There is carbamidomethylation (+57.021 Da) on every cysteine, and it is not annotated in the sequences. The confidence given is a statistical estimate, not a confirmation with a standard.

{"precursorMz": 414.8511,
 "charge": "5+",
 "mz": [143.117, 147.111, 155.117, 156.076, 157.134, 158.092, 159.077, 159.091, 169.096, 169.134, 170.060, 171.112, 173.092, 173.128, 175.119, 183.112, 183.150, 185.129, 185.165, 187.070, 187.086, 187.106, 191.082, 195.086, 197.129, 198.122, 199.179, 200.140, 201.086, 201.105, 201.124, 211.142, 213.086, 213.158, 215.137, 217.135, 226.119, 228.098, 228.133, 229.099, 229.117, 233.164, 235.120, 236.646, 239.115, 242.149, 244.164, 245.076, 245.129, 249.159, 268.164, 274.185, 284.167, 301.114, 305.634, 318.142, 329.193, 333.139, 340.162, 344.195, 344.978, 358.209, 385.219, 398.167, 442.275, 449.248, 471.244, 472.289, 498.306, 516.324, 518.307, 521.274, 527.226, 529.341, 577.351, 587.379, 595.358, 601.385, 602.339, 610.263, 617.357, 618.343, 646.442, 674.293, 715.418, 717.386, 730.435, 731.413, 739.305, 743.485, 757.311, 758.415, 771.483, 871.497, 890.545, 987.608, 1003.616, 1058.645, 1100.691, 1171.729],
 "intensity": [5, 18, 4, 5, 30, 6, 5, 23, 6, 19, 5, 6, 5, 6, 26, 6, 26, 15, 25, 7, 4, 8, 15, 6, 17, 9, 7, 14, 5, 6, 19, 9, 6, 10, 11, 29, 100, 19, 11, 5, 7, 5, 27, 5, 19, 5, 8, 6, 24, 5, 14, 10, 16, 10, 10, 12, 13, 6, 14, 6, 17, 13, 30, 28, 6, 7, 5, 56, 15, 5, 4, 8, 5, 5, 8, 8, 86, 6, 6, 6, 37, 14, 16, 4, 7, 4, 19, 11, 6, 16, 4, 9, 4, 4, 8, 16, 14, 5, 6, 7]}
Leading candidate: LAPHLVKPVPFLYPLTHK - 90%
PTMs: none; Molecular formula: C103H160N24O21; Share of listed intensity explained: 18%; Cleavages seen: 8 of 17; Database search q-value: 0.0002; Source protein: Glycerol-3-phosphate dehydrogenase (glpD1, A0ABY3Z5Z3); Location: 97-114
Fragment ions:
mz,ion
147.111,y1
284.167,y2
385.219,y3
498.306,y4
595.358,y5
758.415,y6
871.497,y7
185.129,b2
577.351,y5-18
157.134,a2
518.307,precursor^4+

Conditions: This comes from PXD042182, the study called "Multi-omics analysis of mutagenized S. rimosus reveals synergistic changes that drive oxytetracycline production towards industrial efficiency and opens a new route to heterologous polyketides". The sample derives from Streptomyces rimosus subsp. rimosus. The peptides result from digestion with trypsin. Run on Q Exactive HF. Note that fragments of known charge are reported as if singly charged.